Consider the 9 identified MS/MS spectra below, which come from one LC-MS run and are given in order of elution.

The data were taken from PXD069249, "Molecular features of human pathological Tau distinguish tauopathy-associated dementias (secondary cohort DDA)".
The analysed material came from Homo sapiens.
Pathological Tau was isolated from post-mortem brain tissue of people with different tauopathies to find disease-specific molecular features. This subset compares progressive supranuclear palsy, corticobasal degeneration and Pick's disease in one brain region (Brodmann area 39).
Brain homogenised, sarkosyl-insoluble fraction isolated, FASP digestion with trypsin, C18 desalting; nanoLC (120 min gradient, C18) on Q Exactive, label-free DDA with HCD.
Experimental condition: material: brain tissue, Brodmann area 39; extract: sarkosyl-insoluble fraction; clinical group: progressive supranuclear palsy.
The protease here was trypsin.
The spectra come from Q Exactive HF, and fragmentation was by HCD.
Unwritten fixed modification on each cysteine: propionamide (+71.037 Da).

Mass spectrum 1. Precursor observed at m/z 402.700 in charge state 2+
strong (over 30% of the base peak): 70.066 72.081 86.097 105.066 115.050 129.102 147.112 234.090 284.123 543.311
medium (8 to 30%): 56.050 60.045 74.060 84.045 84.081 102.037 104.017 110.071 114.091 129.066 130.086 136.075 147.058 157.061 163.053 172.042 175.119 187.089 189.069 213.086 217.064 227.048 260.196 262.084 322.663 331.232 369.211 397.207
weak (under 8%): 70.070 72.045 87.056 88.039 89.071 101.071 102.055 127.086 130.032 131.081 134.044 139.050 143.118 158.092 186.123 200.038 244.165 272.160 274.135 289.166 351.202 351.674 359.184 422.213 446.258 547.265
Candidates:
1. SCPDAIK	99%
Chemical formula: C33H57N9O12S
Share of listed intensity explained: 51%
Species: Homo sapiens
Neutral mass: 803.385 Da
Identified fragments:
ion	m/z
a1	60.045
imm(P)	70.066
imm(K-17)	84.081
imm(L/I)	86.097
imm(D)	88.039
y1-18	129.102
y1-17	130.086
y1	147.112
a2	234.090
y2	260.196
b2	262.084
y5^2	272.160
int. PDA	284.123
y3	331.232
y6^2	359.184
int. PDAI	397.207
y4	446.258
y5	543.311

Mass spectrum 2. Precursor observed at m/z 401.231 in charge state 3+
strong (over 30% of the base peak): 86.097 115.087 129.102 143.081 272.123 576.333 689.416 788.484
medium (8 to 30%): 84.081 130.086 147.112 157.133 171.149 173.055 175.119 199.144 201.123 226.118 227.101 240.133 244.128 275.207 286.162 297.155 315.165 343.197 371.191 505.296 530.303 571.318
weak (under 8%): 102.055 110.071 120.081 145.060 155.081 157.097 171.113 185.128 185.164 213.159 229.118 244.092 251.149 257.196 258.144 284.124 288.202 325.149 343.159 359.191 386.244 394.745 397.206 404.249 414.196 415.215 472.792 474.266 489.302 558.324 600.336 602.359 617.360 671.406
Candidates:
1. LNADVLKTAEK	85%
2. anything else	15%
Chemical formula: C52H92N14O18
Share of listed intensity explained: 33%
Species: Homo sapiens
Neutral mass: 1200.671 Da
Identified fragments:
ion	m/z
imm(K-17)	84.081
imm(L/I)	86.097
imm(E)	102.055
y1-18	129.102
y1-17	130.086
y1	147.112
y2-18	258.144
y7^2	394.745
b4	414.196
y5-18	558.324
y5	576.333
y6-18	671.406
y6	689.416
y7	788.484

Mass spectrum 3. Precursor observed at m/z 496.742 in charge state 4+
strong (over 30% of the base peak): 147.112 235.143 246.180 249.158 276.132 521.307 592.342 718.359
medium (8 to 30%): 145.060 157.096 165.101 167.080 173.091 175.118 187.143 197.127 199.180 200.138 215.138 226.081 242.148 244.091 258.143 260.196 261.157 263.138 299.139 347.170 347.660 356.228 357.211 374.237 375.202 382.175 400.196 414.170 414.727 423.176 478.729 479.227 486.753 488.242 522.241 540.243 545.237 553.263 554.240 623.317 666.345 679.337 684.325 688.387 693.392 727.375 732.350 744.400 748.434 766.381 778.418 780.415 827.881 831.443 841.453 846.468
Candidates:
1. YVHKDETM[+15.9949]SPSTAFQVK	99%
Chemical formula: C87H134N22O29S
Share of listed intensity explained: 43%
Species: Homo sapiens
Neutral mass: 1982.939 Da
Identified fragments:
ion	m/z
y1	147.112
a2	235.143
y2	246.180
y4^2	261.157
b2	263.138
int. AFQ	347.170
y3-18	356.228
y3-17	357.211
y3	374.237
int. FQV	375.202
b3	400.196
y4	521.307
b9-18^2	545.237
b9^2	554.240
y5	592.342
y6	693.392
y7	780.415

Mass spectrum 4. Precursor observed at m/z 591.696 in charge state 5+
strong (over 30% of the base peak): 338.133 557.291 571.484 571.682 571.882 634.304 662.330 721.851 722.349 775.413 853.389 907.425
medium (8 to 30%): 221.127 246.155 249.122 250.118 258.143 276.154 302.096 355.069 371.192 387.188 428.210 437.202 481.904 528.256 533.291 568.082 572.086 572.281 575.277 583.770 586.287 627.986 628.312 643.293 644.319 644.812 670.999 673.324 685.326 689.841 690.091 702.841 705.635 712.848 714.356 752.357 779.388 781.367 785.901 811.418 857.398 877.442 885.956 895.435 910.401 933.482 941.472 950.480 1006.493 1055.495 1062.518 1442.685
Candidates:
1. TPGVGKEDAAEETVKPGPEEGTLEKEEK	99%
Chemical formula: C125H204N32O50
Share of listed intensity explained: 59%
Species: Homo sapiens
Neutral mass: 2953.444 Da
Identified fragments:
ion	m/z
y2-18	258.143
y2	276.154
y3-18	387.188
b9^2	428.210
b11^2	528.256
y4	533.291
y15^3	557.291
y27^5	571.484
y27^5 iso1	571.682
y27^5 iso2	571.882
y27^5 iso3	572.086
b12-18^2	583.770
b13^2	643.293
y5-18	644.319
y11^2	644.812
y5	662.330
y12^2	673.324
y13-18^2	712.848
y13^2	721.851
y13^2 iso1	722.349
y6	775.413
y14^2	785.901
y16-17^2	877.442
y16^2	885.956
y8	933.482
y17-18^2	941.472
y17^2	950.480
y18-17^2	1006.493
b11	1055.495
y9	1062.518
y13	1442.685

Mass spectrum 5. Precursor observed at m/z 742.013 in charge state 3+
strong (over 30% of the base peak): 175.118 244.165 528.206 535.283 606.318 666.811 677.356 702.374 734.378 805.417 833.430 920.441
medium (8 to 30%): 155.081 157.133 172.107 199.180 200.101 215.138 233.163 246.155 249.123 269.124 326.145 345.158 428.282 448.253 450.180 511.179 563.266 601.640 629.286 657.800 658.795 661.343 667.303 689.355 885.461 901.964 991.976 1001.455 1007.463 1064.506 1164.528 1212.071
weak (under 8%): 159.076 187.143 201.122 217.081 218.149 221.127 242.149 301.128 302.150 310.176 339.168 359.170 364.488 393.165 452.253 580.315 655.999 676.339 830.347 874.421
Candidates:
1. IGCFALSEPGNGSDAGAASTTAR	99%
Chemical formula: C91H146N28O35S
Share of listed intensity explained: 59%
Species: Homo sapiens
Neutral mass: 2223.017 Da
Identified fragments:
ion	m/z
int. PG	155.081
int. AS	159.076
y1	175.118
int. AGA	200.101
int. LS	201.122
int. SE	217.081
y2	246.155
int. PGN	269.124
int. PGNG	326.145
b3	345.158
y4	448.253
int. GCFA	450.180
int. PGNGSD	528.206
y5	535.283
b5	563.266
y6	606.318
y15-18^2	657.800
y15^2	666.811
b6	676.339
y7	677.356
y8	734.378
y9	805.417
b8-18	874.421
y10	920.441
y11	1007.463
y12	1064.506

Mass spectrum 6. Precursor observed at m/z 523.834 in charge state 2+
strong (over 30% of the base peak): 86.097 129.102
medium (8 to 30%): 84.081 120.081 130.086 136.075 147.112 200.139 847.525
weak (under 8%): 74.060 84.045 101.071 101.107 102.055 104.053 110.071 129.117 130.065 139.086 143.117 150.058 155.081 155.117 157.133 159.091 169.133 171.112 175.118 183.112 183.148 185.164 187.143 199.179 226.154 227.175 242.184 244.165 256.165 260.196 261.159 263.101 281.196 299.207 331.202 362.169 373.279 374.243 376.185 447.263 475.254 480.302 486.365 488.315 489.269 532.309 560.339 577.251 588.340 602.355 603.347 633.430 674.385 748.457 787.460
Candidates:
1. AKVDFILLK	99%
Chemical formula: C51H87N11O12
Share of listed intensity explained: 76%
Species: Homo sapiens
Neutral mass: 1045.653 Da
Identified fragments:
ion	m/z
imm(K-17)	84.081
imm(L/I)	86.097
imm(K)	101.107
imm(F)	120.081
y1-18	129.102
y1-17	130.086
y1	147.112
b2-17	183.112
b2	200.139
y2-18	242.184
y2	260.196
b3-18	281.196
b3	299.207
int. VDF	362.169
y3	373.279
int. FIL	374.243
int. DFI	376.185
int. VDFI	475.254
y4	486.365
y8^2	488.315
int. DFIL	489.269
y5	633.430
b6	674.385
y6	748.457
y7	847.525

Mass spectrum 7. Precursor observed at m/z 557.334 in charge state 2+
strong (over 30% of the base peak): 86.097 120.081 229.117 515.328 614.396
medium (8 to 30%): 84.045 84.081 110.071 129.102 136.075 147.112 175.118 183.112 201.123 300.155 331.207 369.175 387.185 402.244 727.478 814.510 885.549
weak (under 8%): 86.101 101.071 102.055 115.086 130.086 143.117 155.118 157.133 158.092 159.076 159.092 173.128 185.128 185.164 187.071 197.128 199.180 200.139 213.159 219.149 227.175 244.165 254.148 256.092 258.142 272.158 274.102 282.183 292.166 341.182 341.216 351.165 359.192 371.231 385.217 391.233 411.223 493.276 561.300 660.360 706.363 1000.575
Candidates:
1. LDASLVIAGVR	99%
Chemical formula: C49H88N14O15
Share of listed intensity explained: 68%
Species: Homo sapiens
Neutral mass: 1112.653 Da
Identified fragments:
ion	m/z
imm(L/I)	86.097
int. IA-28	157.133
y1-17	158.092
int. AS	159.076
y1	175.118
int. IA	185.128
int. LV-28	185.164
int. DA	187.071
a2	201.123
int. LV	213.159
b2	229.117
int. DAS-18	256.092
a3	272.158
int. DAS	274.102
b3	300.155
y3	331.207
int. VIAG	341.216
a4	359.192
b4-18	369.175
int. ASLV	371.231
y4-17	385.217
b4	387.185
y4	402.244
y5	515.328
y6	614.396
y7	727.478
y8	814.510
y9	885.549
y10	1000.575

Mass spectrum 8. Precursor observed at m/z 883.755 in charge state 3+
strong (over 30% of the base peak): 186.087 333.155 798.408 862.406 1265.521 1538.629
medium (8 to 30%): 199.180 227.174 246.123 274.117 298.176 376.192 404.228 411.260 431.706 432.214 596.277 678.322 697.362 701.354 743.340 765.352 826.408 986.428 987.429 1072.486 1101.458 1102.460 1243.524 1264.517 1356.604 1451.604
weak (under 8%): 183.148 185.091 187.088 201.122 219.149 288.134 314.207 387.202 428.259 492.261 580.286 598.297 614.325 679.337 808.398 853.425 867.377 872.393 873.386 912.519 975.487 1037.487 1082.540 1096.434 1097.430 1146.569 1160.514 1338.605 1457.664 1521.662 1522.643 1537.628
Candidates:
1. GQFVPVGGTWVEMDGNLPSGEAM[+15.9949]VR	90%
Chemical formula: C115H177N31O37S2
Share of listed intensity explained: 47%
Species: Homo sapiens
Neutral mass: 2648.243 Da
Identified fragments:
ion	m/z
b2	186.087
b2 iso1	187.088
int. LPS	298.176
b3	333.155
int. TWV	387.202
y4-64	428.259
y8^2	431.706
y4	492.261
int. PVGGTW	598.297
y6-64	614.325
y6	678.322
y7-64	701.354
y7	765.352
y8-64	798.408
b9-17	826.408
y8	862.406
y9	975.487
y14-64	1457.664
y14	1521.662
Probably mixed in: LISWYDNEFGYSNR, 2+, precursor 882.41. Ions: b2 227.174, b3 314.207, y3 376.192, y5 596.277, y6 743.340, y7 872.393, y8 986.428, y9 1101.458, y10 1264.517, y12 1537.628

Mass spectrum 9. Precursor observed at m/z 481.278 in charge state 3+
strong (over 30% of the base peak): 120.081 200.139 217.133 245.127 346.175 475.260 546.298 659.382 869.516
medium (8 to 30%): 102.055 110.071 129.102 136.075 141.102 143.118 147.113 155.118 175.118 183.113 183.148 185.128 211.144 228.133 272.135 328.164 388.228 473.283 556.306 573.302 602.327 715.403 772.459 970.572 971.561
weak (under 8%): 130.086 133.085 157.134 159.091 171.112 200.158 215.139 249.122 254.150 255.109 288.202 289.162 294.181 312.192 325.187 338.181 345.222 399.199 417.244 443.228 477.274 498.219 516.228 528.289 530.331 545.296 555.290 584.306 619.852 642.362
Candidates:
1. NLPFTPILASVNR	99%
Chemical formula: C66H108N18O18
Share of listed intensity explained: 71%
Species: Homo sapiens
Neutral mass: 1440.812 Da
Identified fragments:
ion	m/z
imm(F)	120.081
int. LA-28	157.134
y1	175.118
int. LP-28	183.148
int. LA	185.128
a2	200.139
int. LP	211.144
int. PF-28	217.133
b2	228.133
int. PF	245.127
int. FT	249.122
y2-17	272.135
y2	289.162
int. TPI-18	294.181
int. TPI	312.192
b3	325.187
int. PFT-18	328.164
int. PFT	346.175
y3	388.228
int. PFTP	443.228
y4	475.260
y9-17^2	477.274
y5-18	528.289
y5	546.298
b5-18	555.290
b5	573.302
y6-17	642.362
y6	659.382
y7	772.459
y8	869.516
y9	970.572